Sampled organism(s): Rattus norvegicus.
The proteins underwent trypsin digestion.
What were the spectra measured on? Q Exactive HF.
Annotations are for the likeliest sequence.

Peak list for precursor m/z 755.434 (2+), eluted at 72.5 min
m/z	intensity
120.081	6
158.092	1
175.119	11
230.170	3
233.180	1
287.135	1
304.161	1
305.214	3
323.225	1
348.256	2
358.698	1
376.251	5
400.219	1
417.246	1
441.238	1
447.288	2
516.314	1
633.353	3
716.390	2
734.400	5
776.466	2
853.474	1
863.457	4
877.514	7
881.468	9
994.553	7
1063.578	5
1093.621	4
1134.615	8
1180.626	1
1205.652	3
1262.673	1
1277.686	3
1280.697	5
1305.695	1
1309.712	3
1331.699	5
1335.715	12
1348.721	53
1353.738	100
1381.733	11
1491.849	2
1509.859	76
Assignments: y1+ 175.119 | y2+ 304.161 | y3+ 417.246 | y4+ 516.314 | y6+ 776.466 | y7+ 877.514 | y9+ 1063.578 | y10+ 1134.615 | b1+ 376.251 | b2+ 447.288 | b4+ 633.353 | b5+ 734.400 | b6+ 881.468 | b7+ 994.553 | b8+ 1093.621 | y1-NH3+ 158.092 | y2-NH3+ 287.135 | y3-NH3+ 400.219 | b5-H2O+ 716.390 | b6-H2O+ 863.457 | a1+ 348.256 | a6+ 853.474 | parent+ 1509.859 | imm(F) 120.081 | cleaved tag 305.214
Rank 1: (tmtpro)-AAGETFLVLER
Estimated probability: 99%
Calculated mass: 1508.8523 Da; Matched intensity: 45%; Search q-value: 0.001; Precursor neutral mass: 1508.853 Da; Order taken from the database: G3-E4